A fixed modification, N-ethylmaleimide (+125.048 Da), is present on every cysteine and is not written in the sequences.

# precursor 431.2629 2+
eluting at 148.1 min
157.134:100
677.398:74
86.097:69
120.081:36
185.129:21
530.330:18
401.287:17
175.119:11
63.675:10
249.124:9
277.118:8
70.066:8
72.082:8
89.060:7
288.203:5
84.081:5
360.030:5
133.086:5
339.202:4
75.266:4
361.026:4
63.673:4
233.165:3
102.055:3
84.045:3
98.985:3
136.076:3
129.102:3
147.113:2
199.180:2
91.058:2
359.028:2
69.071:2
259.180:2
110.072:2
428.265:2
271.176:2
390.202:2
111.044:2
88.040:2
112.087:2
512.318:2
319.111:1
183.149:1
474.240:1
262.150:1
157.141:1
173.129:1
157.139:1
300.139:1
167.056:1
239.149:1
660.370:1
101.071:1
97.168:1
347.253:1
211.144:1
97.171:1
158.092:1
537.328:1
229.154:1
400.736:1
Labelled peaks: 157.134: a2; 677.398: y5; 86.097: imm(L/I); 120.081: imm(F); 185.129: b2; 530.330: y4; 401.287: y3; 175.119: y1; 249.124: int. FE-CO; 277.118: int. FE; 288.203: y2; 339.202: y5^2; 102.055: imm(E); 84.045: imm(E-H2O); 271.176: y2-NH3; 390.202: int. IFE; 112.087: imm(R-NH3); 512.318: y4-H2O; 660.370: y5-NH3; 158.092: y1-NH3
Rank 1: AIFELIR [0.95]
Theoretical neutral mass: 860.5120 Da
Mass error: -0.9 ppm
Bond coverage: 5 of 6
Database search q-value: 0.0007
Observed mass: 860.511 Da
Stretches of unproven order: A1-I2

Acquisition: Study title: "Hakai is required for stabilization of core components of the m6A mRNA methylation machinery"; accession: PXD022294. The biological source of the sample is Drosophila melanogaster. The sample: strain: S2R+; material: cells; genotype: control knockdown (lacZ dsRNA). Proteins were cut into peptides with trypsin. The peptide ions were fragmented by HCD; the mass spectrometer was Q Exactive Plus.